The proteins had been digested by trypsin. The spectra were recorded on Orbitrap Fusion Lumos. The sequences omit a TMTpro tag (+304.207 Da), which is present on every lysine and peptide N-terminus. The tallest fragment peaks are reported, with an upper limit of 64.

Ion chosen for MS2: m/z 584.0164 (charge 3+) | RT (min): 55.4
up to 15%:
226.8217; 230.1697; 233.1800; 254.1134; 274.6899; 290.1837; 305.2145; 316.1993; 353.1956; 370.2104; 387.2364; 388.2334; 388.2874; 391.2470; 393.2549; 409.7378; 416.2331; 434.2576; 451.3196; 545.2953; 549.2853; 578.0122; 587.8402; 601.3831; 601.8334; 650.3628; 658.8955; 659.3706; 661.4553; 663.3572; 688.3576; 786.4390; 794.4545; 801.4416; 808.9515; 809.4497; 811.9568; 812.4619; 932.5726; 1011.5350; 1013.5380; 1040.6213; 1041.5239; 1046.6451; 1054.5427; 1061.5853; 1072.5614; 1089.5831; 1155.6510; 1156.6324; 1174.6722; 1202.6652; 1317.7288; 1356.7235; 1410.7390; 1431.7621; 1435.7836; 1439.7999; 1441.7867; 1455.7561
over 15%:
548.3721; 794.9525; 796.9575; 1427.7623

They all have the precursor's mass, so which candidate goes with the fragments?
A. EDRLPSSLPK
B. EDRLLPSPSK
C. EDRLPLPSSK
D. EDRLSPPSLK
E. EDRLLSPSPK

Candidate A, EDRLPSSLPK.

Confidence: confident, 99%
Annotation: y2 548.3721 | b4-NH3 801.4416 | a8 1174.6722 | b3++ 353.1956 | b8 1202.6652 | b3-NH3 688.3576 | b7++ 545.2953 | y9++ 658.8955 | y1 451.3196 | y8++ 601.3831 | b8++ 601.8334 | y6 932.5726 | b1 434.2576 | b2 549.2853 | y2++ 274.6899 | whole tag 305.2145 | b7 1089.5831 | precursor-H2O+++ 578.0122 | b9++ 650.3628 | b4++ 409.7378 | b7-NH3 1072.5614 | y3 661.4553 | a7 1061.5853